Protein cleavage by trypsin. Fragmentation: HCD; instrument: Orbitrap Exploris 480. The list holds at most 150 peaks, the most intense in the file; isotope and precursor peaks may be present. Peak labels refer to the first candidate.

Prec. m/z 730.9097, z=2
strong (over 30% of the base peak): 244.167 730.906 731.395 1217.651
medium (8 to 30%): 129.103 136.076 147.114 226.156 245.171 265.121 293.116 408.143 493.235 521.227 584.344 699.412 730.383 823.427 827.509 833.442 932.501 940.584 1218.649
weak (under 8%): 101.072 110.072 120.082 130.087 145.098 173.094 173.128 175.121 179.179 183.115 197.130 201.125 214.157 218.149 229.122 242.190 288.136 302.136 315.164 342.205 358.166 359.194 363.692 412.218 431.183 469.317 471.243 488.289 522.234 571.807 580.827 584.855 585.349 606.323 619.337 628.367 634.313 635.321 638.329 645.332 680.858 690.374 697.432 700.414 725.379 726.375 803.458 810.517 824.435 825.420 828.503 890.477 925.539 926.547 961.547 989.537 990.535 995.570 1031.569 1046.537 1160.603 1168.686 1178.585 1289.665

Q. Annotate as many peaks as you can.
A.
mz,ion
244.167,y(2)
730.906,parent++
1217.651,b(11)
408.143,b(3)
1218.649,b(11) isotope
827.509,y(8)
129.103,y(1)-H2O
521.227,b(4)
136.076,imm Y
699.412,y(7)
833.442,b(7)
226.156,y(2)-H2O
940.584,y(9)
293.116,b(2)
147.114,y(1)
493.235,a(4)
245.171,y(2) isotope
265.121,a(2)
989.537,b(9)
1168.686,y(11)
584.855,y(11)++
634.313,b(5)
628.367,y(6)
342.205,internal DLI
700.414,y(7) isotope
358.166,internal EDL
359.194,y(3)
522.234,b(4) isotope
890.477,b(8)
201.125,internal DL-CO
635.321,b(5) isotope
229.122,internal DL
961.547,a(9)
990.535,b(9) isotope
242.190,internal IK
130.087,y(1)-NH3

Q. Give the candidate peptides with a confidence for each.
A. YEDLIKAGVIDPK
Estimated probability: 99%
Other candidates: none found

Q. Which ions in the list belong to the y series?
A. y1, y2, y3, y6, y7, y8, y9 and y11.